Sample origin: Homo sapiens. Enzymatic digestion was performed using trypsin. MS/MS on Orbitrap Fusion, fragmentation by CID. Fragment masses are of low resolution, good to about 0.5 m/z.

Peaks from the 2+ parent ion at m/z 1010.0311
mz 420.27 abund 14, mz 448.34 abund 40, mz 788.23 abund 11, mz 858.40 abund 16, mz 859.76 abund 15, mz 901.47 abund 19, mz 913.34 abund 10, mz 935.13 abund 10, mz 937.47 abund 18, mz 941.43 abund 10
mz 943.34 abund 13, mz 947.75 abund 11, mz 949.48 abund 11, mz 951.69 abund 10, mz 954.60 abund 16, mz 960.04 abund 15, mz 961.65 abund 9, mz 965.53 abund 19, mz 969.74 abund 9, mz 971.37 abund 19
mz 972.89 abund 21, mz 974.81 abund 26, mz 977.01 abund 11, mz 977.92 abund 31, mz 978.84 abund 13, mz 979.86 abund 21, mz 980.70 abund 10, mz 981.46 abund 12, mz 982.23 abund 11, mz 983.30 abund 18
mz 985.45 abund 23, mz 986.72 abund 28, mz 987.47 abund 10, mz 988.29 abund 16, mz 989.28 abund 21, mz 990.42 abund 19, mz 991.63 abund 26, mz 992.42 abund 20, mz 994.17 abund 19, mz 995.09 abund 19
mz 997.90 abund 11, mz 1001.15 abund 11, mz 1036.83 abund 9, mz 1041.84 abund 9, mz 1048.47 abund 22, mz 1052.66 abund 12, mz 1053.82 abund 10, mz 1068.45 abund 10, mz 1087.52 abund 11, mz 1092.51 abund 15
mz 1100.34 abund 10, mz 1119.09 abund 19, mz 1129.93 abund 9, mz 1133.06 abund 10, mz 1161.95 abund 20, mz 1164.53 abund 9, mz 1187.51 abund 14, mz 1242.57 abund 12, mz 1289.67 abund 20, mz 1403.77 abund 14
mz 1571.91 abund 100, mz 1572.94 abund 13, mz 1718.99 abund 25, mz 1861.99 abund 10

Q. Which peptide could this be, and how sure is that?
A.
1) [TMT6plex]-AFPANGALFLAYEYSR [secure]

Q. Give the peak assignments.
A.
420.27  a2
448.34  b2
788.23  y6
858.40  b7
901.47  y7
954.60  b8-NH3
1001.15  prec-H2O(2+)
1048.47  y8
1289.67  y11
1403.77  y12
1571.91  y14
1572.94  y14 isotope
1718.99  y15